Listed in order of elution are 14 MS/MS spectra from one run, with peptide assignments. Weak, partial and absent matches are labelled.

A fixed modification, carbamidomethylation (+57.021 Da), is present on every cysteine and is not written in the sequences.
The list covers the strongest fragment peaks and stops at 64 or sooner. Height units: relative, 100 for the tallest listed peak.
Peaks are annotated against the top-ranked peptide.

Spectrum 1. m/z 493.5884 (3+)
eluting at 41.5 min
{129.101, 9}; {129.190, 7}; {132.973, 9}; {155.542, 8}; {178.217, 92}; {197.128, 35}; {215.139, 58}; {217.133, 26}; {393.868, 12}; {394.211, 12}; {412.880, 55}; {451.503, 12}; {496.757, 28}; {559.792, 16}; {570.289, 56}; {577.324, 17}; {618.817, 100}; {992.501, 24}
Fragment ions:
* 577.324 = y4
* 992.501 = y8
* 496.757 = y8 2+
* 570.289 = y9 2+
* 618.817 = y10 2+
* 412.880 = y10 3+
* 129.101 = y1-H2O
* 215.139 = a2
Possible sequences:
1. ELPFGDKDTK[GG]SK | moderate, 70%
2. ELPFGDKDTKSK[GG] | very low, 15%
3. ELPFGDK[GG]DTKSK | very low, 10%
Positional isomers that this scan does not fully resolve.

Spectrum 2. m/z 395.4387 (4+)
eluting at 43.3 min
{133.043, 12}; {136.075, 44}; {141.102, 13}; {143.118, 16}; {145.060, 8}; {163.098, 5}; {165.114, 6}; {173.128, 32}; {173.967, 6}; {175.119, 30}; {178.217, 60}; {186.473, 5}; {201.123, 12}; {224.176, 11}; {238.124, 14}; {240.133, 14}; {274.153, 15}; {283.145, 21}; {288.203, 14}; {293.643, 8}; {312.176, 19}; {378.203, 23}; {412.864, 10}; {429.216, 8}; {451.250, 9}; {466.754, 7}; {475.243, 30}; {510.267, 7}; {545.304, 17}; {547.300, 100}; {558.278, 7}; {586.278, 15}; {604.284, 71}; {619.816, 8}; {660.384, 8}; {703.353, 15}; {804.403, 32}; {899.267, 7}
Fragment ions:
* 175.119 = y1
* 312.176 = y2
* 475.243 = y3
* 238.124 = y3 2+
* 604.284 = y4
* 703.353 = y5
* 804.403 = y6
* 586.278 = y4-H2O
* 293.643 = y4-H2O 2+
* 558.278 = y8-H2O 2+
* 145.060 = a2
* 133.043 = imm. C(cam)
* 136.075 = imm. Y
Possible sequences:
1. DGLCSK[GG]TVEYHR | very high, 99%
Modified residues: a diglycine remnant of ubiquitin on K6
Matched intensity: 41%
Backbone bonds with an ion: 6 of 11

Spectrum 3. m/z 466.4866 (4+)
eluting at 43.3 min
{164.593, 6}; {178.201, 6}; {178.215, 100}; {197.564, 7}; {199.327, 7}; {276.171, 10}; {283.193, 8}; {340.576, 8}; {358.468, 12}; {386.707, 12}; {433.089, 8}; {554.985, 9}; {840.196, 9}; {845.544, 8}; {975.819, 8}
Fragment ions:
* 276.171 = y2
Possible sequences:
1. K[GG]DEDPENKIEFKTR | very low, 35%
2. KDEDPENK[GG]IEFKTR | very low, 10%
3. KDEDPENKIEFK[GG]TR | very low, 10%
Positional isomers that this scan does not fully resolve.

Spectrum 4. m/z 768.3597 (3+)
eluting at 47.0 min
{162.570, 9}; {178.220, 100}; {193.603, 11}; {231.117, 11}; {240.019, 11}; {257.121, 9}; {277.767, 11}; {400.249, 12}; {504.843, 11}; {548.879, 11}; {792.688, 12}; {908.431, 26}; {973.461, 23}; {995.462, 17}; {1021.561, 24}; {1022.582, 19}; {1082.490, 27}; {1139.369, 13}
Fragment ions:
* 908.431 = y9
* 995.462 = y10
* 1082.490 = y11
* 973.461 = b8
* 231.117 = y4-NH3 2+
Possible sequences:
1. TK[GG]SENGLEFTSSGSANTETTK | low, 60%

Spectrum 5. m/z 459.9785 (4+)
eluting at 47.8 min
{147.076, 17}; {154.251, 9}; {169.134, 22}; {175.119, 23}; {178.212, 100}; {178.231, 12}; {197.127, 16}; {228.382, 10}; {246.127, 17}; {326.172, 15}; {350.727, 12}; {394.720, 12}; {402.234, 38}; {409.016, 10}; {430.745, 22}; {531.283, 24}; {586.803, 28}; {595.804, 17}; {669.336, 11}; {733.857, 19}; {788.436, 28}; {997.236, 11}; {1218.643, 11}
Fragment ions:
* 175.119 = y1
* 788.436 = y5
* 394.720 = y5 2+
* 531.283 = y7 2+
* 595.804 = y8 2+
* 669.336 = y9 2+
* 733.857 = y10 2+
* 586.803 = y8-H2O 2+
* 147.076 = a2
* 326.172 = int(PVE)
Possible sequences:
1. SSPVEFECINEK[GG]KR | low, 55%
2. SSPVEFECINEKK[GG]R | very low, 30%
Positional isomers that this scan does not fully resolve.

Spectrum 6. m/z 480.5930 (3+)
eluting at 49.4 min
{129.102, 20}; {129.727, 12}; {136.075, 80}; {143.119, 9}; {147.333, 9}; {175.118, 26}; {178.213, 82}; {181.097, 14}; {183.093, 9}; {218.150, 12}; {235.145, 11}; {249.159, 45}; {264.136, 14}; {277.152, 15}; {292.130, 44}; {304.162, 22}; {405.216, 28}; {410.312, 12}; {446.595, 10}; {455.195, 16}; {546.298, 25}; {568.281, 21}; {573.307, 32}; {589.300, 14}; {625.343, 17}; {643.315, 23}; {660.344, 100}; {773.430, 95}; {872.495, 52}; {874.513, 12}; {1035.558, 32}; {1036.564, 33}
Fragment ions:
* 175.118 = y1
* 304.162 = y2
* 546.298 = y3
* 660.344 = y4
* 773.430 = y5
* 872.495 = y6
* 1035.558 = y7
* 277.152 = b2
* 405.216 = b3
* 568.281 = b4
* 643.315 = y4-NH3
* 573.307 = y8-H2O 2+
* 249.159 = a2
* 264.136 = int(YQ-CO)
* 292.130 = int(YQ)
* 455.195 = int(YQY)
* 136.075 = imm. Y
* 1036.564 = y7 iso1
Possible sequences:
1. IYQYVINK[GG]ER | very high, 99%
Modified residues: a diglycine remnant of ubiquitin on K8
Matched intensity: 74%
Backbone bonds with an ion: 8 of 9

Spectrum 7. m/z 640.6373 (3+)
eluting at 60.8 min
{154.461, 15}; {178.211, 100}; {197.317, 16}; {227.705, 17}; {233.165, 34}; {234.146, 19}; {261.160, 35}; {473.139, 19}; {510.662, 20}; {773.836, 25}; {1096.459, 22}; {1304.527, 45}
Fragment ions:
* 234.146 = y2
* 1304.527 = y10
* 773.836 = y11 2+
* 261.160 = b2
* 233.165 = a2
Possible sequences:
1. FLIK[GG]NCNDFQYESK | high, 90%
Modified residues: a diglycine remnant of ubiquitin on K4
Matched intensity: 43%
Backbone bonds with an ion: 4 of 13

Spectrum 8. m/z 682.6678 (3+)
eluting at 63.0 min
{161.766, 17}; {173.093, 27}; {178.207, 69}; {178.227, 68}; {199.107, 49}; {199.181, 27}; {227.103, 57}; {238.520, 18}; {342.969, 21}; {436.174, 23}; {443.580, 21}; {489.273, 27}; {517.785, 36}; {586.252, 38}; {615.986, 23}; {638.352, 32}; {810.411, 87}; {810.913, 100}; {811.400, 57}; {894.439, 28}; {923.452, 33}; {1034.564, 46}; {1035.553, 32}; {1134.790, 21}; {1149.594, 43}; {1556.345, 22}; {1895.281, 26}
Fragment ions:
* 638.352 = y6
* 489.273 = y8 2+
* 1034.564 = y9
* 517.785 = y9 2+
* 1149.594 = y10
* 810.411 = y14 2+
* 923.452 = y16 2+
* 173.093 = a2
* 586.252 = int(PMELD)
* 810.913 = y14 2+ iso1
Possible sequences:
1. EAPEPMELDGPK[GG]GTGYIK | high, 85%
Modified residues: a diglycine remnant of ubiquitin on K12
Matched intensity: 45%
Backbone bonds with an ion: 6 of 17

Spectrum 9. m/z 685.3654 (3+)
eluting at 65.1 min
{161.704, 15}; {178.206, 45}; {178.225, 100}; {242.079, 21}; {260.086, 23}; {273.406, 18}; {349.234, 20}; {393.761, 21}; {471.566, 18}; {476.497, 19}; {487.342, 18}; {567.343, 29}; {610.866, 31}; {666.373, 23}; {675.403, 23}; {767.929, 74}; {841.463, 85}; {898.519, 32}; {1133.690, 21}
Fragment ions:
* 1133.690 = y9
* 567.343 = y9 2+
* 610.866 = y10 2+
* 767.929 = y12 2+
* 841.463 = y13 2+
* 260.086 = b3
* 666.373 = y11-NH3 2+
* 242.079 = b3-H2O
Possible sequences:
1. DGSLFWQSPK[GG]RPPSPIK | moderate, 80%
2. DGSLFWQSPKRPPSPIK[GG] | very low, 10%
Positional isomers that this scan does not fully resolve.

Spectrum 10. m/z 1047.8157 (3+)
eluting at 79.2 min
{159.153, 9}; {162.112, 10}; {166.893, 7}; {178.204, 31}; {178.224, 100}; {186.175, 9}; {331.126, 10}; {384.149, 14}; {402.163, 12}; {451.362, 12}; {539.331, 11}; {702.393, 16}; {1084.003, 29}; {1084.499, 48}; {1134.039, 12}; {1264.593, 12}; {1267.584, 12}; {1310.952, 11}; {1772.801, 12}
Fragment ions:
* 539.331 = y5
* 702.393 = y6
* 1084.003 = y18 2+
* 331.126 = b4
* 402.163 = b5
* 384.149 = b5-H2O
* 1084.499 = y18 2+ iso1
Possible sequences:
1. SGDAAIVDM[Oxidation]VPGK[GG]PM[Oxidation]CVESFSDYPPLGR | low, 60%

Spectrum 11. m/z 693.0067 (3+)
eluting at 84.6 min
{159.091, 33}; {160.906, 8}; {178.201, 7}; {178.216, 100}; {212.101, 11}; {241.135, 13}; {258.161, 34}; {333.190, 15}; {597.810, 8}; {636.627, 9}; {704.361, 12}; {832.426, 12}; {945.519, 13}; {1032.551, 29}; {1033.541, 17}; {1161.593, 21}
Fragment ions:
* 333.190 = y2
* 704.361 = y4
* 832.426 = y5
* 945.519 = y6
* 1032.551 = y7
* 1161.593 = y8
* 258.161 = a2
* 159.091 = imm. W
Possible sequences:
1. WVEVDTWESLQK[GG]EWK | high, 90%
Modified residues: a diglycine remnant of ubiquitin on K12
Matched intensity: 50%
Backbone bonds with an ion: 6 of 14

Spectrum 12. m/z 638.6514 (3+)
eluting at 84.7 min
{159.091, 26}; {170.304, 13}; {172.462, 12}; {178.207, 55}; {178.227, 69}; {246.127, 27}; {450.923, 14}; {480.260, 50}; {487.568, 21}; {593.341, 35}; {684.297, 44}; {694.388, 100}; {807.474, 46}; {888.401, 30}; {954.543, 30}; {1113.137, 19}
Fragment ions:
* 480.260 = y4
* 593.341 = y5
* 694.388 = y6
* 807.474 = y7
* 954.543 = y8
* 159.091 = imm. W
Possible sequences:
1. WGTDEEK[GG]FITIFGTR | high, 90%
Modified residues: a diglycine remnant of ubiquitin on K7
Matched intensity: 49%
Backbone bonds with an ion: 5 of 14

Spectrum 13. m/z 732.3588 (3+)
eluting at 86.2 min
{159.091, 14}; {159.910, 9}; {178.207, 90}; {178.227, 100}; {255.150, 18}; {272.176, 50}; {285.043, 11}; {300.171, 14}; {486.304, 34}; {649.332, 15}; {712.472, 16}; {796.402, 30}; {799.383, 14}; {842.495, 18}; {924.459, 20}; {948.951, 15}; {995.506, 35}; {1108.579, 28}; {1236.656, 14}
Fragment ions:
* 649.332 = y4
* 796.402 = y5
* 924.459 = y6
* 995.506 = y7
* 1108.579 = y8
* 1236.656 = y9
* 300.171 = b2
* 272.176 = a2
* 159.091 = imm. W
Possible sequences:
1. WLGLEEACQLAQFK[GG]EMK | high, 95%
Modified residues: a diglycine remnant of ubiquitin on K14
Matched intensity: 40%
Backbone bonds with an ion: 7 of 16

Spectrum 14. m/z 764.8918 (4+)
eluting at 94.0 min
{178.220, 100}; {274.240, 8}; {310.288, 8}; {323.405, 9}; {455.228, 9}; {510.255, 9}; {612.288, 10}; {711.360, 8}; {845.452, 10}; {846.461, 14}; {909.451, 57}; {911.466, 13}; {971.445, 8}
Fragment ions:
* 612.288 = y5
* 711.360 = y6
* 909.451 = y8
* 455.228 = y8 2+
* 845.452 = y8-CH4SO
* 510.255 = y9-H2O 2+
Possible sequences:
1. EM[Oxidation]LK[GG]LLDFGSLSNLQVTQPTVGM[Oxidation]NFK | low, 60%

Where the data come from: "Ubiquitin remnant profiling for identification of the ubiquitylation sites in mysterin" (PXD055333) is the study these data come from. Sample: Homo sapiens. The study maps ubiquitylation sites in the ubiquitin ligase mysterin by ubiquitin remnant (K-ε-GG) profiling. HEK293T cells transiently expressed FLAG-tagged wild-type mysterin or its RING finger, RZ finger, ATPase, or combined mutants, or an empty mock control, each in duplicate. Conditions of this sample: strain: HEK293T; material: cells; extract: K-ε-GG ubiquitin remnant peptide enrichment. Digestion of the proteins employed trypsin. Data were collected with HCD fragmentation on Orbitrap Fusion Lumos.